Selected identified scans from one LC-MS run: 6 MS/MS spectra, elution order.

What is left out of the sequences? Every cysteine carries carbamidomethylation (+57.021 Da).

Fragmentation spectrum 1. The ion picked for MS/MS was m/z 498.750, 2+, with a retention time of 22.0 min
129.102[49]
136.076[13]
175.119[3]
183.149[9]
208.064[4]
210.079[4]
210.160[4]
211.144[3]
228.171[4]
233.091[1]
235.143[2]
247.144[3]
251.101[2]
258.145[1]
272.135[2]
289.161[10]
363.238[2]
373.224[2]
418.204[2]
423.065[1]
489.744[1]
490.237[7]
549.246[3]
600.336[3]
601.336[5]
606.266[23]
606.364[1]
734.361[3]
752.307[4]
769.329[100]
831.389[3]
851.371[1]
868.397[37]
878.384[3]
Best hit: KVYGMENR
Conf.: 99%
Labelled peaks:
136.076,immonium Y
175.119,y1
210.160,b2-H2O
211.144,b2-NH3
228.171,b2
272.135,y2-NH3
289.161,y2
363.238,a3
373.224,b3-H2O
418.204,y3
489.744,precursor-H2O++
490.237,precursor-NH3++
549.246,y4
606.266,y5
752.307,y6-NH3
769.329,y6
851.371,y7-NH3
868.397,y7

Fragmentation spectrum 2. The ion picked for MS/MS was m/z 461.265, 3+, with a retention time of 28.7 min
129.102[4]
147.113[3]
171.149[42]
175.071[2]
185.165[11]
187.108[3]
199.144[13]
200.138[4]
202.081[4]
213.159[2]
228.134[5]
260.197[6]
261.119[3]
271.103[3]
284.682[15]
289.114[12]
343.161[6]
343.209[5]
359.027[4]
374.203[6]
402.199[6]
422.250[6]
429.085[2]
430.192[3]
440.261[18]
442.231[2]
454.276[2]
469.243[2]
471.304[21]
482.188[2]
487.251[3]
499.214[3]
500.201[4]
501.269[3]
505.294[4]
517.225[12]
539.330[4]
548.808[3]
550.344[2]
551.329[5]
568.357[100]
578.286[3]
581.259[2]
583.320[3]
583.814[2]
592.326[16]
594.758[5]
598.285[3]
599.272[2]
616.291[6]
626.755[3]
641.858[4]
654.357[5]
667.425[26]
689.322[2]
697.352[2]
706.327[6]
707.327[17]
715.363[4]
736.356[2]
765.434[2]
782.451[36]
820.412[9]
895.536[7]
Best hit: VVSSNIDVPPARK
Conf.: 99%
Labelled peaks:
129.102,y1-H2O
147.113,y1
171.149,a2
175.071,int. SS
187.108,int. VS
199.144,b2
200.138,int. NI-CO
202.081,int. SN
228.134,int. NI
271.103,int. SSN-H2O
284.682,y5++
289.114,int. SSN
343.161,int. NID
402.199,int. SSNI
422.250,int. PPAR
430.192,int. SNID
442.231,int. NIDV
454.276,y4-NH3
469.243,b5-H2O
471.304,y4
487.251,b5
505.294,y9++
548.808,y10++
551.329,y5-NH3
568.357,y5
583.814,y11-NH3++
592.326,y11++
641.858,y12++
667.425,y6
697.352,b7-H2O
715.363,b7
782.451,y7
895.536,y8

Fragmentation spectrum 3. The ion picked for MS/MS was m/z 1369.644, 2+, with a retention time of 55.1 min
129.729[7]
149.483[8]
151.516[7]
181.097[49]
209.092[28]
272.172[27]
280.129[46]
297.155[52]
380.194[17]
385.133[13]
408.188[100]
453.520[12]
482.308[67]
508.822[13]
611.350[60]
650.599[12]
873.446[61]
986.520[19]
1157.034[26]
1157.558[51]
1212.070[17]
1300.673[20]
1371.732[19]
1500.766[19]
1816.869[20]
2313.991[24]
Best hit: [Acetyl]-SPAQPDDGIDEAEASNLLFDEPIPR
Conf.: 90%
Labelled peaks:
209.092,b2-H2O
272.172,y2
280.129,b3-H2O
297.155,int. PAQ
385.133,int. PDDG
408.188,b4-H2O
482.308,y4
611.350,y5
873.446,y7
986.520,y8
1157.034,y21++
1212.070,y22-H2O++
1300.673,y11
1371.732,y12
1500.766,y13

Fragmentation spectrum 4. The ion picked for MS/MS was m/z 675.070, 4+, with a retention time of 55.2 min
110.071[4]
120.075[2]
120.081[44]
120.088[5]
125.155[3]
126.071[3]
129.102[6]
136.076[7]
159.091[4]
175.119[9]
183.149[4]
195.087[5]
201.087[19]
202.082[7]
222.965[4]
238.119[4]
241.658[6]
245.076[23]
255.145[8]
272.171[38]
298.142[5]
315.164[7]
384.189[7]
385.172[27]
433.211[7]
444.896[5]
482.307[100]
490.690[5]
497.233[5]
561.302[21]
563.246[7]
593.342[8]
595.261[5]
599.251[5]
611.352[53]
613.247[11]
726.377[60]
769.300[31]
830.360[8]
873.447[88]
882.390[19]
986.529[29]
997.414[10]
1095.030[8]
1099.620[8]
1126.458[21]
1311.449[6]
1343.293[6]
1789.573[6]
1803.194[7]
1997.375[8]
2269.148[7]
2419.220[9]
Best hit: SPAQ[Deamidated]PDDGIDEAEASNLLFDEPIPR
Conf.: 99%
Labelled peaks:
120.081,immonium F
175.119,y1
201.087,int. AQ[Deamidated]
202.082,int. SN
238.119,b3-H2O
241.658,y4++
245.076,int. DE
255.145,y2-NH3
272.171,y2
298.142,int. PAQ[Deamidated]
315.164,int. SNL
385.172,b4
482.307,y4
593.342,y5-H2O
611.352,y5
613.247,int. PDDGID
726.377,y6
769.300,b8
873.447,y7
882.390,b9
986.529,y8
997.414,b10
1099.620,y9
1126.458,b11

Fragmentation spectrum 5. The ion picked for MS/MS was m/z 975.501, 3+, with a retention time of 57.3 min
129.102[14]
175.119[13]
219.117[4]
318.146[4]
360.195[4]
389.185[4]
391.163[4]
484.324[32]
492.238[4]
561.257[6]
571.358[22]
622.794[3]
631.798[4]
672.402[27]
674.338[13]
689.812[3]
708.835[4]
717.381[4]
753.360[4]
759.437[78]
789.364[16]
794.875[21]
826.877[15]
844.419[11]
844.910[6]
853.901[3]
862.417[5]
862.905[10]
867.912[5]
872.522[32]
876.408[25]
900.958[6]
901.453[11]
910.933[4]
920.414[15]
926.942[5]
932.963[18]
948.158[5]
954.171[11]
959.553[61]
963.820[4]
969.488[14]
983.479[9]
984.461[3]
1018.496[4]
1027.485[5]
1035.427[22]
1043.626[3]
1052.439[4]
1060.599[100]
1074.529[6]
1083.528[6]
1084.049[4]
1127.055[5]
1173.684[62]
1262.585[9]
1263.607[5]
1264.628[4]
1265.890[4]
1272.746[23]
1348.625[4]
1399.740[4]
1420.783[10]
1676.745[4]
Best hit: KSSEELDMDKVTAAM[Oxidation]VLTSLSTSPLVR
Conf.: 99%
Labelled peaks:
175.119,y1
318.146,int. AM[Oxidation]V
360.195,int. M[Oxidation]VL
389.185,int. AAM[Oxidation]V
391.163,int. TAAM[Oxidation]
484.324,y4
561.257,b5
571.358,y5
622.794,b11-H2O++
631.798,b11++
672.402,y6
674.338,b6
708.835,b13-H2O++
753.360,b14++
759.437,y7
789.364,b7
826.877,b15++
867.912,b16-NH3++
872.522,y8
876.408,b16++
920.414,b8
932.963,b17++
954.171,precursor-CH4SO+++
959.553,y9
969.488,precursor-H2O+++
983.479,b18++
1018.496,b19-NH3++
1035.427,b9
1060.599,y10
1074.529,b20-H2O++
1083.528,b20++
1127.055,b21++
1173.684,y11
1262.585,b11
1272.746,y12

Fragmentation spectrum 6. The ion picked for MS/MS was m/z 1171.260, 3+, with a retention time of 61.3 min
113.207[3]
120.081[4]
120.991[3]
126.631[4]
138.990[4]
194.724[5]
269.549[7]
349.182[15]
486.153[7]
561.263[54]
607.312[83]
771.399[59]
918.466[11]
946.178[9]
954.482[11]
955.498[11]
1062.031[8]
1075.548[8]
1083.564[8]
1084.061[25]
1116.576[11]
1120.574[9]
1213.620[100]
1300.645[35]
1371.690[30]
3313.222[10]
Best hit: LNTDSVADGLSSLAPVSPSQSLASPPTFPIPDSSR at M+1
Conf.: 90%
Labelled peaks:
120.081,immonium F
349.182,y3
561.263,y5
607.312,y11++
771.399,y7
918.466,y8
1075.548,y21-NH3++
1084.061,y21++
1116.576,y10
1213.620,y11
1300.645,y12
1371.690,y13

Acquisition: The sample under study is from Homo sapiens. Peptides were generated by digestion with trypsin. Tandem mass spectra were obtained by HCD.